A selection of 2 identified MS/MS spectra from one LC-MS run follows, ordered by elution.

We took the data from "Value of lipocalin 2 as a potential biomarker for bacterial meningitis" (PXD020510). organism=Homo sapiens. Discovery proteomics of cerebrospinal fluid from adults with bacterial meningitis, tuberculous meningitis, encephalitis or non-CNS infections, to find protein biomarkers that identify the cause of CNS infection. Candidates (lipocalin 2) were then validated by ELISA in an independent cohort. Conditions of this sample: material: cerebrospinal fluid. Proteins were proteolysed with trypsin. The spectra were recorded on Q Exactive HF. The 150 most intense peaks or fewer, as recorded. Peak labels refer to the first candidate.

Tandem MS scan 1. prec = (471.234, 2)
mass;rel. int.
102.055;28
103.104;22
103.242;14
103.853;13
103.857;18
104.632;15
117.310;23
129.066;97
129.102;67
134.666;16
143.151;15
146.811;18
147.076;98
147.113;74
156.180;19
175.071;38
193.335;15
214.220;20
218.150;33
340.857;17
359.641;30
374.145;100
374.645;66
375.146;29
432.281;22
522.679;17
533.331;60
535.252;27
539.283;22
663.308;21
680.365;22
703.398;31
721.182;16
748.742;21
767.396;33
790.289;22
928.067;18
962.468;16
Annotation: a2 at 147.08, y1 at 147.11, y1-H2O at 129.10, y5 at 533.33, b2 at 175.07, y7 at 767.40, y2 at 218.15, y7-CH4SO at 703.40, y4 at 432.28, y6 at 680.37
Sequences that fit:
1) SSSM[+15.9949]TTLAK (prob. 0.99)
Monoisotopic mass: 940.4535 Da

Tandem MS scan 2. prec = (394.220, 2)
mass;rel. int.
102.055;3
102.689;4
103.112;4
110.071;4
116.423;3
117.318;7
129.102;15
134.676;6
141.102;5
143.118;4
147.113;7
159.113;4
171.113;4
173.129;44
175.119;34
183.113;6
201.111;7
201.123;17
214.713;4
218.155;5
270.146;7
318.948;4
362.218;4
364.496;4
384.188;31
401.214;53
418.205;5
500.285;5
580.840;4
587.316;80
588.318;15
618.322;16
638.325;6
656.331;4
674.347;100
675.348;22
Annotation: y6 at 674.35, y5 at 587.32, y3 at 401.21, a2 at 173.13, y1 at 175.12, y3-NH3 at 384.19, y6 isotope at 675.35, b2 at 201.12, y5 isotope at 588.32, b3-H2O at 270.15, b2-H2O at 183.11, y4 at 500.29, y6-H2O at 656.33, immonium E at 102.06
Sequences that fit:
1) ISSVPER (prob. 0.99)
Monoisotopic mass: 786.4236 Da